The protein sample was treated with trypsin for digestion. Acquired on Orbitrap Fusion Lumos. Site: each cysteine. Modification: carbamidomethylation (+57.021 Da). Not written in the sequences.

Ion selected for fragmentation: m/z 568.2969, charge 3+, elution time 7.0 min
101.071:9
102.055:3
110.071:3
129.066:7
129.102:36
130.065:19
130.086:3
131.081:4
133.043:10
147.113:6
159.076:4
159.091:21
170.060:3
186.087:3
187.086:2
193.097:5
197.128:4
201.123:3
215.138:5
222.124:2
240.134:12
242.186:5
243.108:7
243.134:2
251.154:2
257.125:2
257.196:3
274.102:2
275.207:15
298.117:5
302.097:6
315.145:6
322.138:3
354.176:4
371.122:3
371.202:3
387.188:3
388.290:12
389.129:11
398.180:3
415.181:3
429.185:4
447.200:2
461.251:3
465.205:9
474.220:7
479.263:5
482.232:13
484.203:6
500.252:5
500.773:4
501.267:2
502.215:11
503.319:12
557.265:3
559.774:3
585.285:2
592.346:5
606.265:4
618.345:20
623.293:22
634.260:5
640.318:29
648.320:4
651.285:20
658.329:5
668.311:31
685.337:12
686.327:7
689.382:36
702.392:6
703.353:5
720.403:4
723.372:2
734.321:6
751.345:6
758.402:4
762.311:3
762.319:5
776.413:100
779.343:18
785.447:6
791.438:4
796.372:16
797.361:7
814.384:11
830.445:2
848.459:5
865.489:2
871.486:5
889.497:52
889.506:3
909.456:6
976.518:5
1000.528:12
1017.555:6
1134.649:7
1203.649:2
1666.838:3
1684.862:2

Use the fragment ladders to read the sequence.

Precursor m/z = 568.2969, charge = 3+, neutral mass = 1701.869 Da.

y-ion series, C-terminus onward, starting at 19.018 (water plus a proton):
y1 147.113: +128.095 = K
y2 275.207: +128.094 = K
y3 388.290: +113.083 = L/I
y4 503.319: +115.029 = D
y5 618.345: +115.026 = D
y6 689.382: +71.037 = A
y7 776.413: +87.031 = S
y8 889.497: +113.084 = L/I
y9 1017.555: +128.058 = Q
Remainder from the last y ion to MH+: 685.32 = an open gap

Beginning at a proton (1.007), read the b ions from the N-terminus:
b ion 686.327: +685.320 = an open gap
b ion 814.384: +128.057 = Q

From these steps alone: [gap 685.320]QLSADDLKK. L stands for leucine or isoleucine, which have the same mass.

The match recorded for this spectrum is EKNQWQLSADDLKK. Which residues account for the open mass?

685.320: EKNQW, 685.318 by calculation
Peptide mass: 1701.869 Da (calculated).

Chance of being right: 0.99
Fragment assignments:
y7: 776.41
y8: 889.50
y6: 689.38
y1-H2O: 129.10
b5-H2O: 668.31
imm. W: 159.09
y5: 618.35
b6-H2O: 796.37
y2: 275.21
b4-H2O: 482.23
y9-NH3: 1000.53
b2-H2O: 240.13
y3: 388.29
y4: 503.32
int SADD: 389.13
b6: 814.38
imm. Q: 101.07
b6-NH3: 797.36
b5: 686.33
int NQ: 243.11
y1: 147.11
int ADD: 302.10
int QW: 315.15
b7-H2O: 909.46
y9: 1017.56
y8-H2O: 871.49
a5: 658.33
int LK: 242.19
int NQW: 429.19
int SA-CO: 131.08
y7-H2O: 758.40
int SA: 159.08
b3-H2O: 354.18
y9-NH3++: 500.77
int KNQ: 371.20
y1-NH3: 130.09
int ADDL: 415.18
int LS: 201.12
a1: 102.06
int LSAD: 387.19
y2-H2O: 257.20
int SAD: 274.10
y12++: 723.37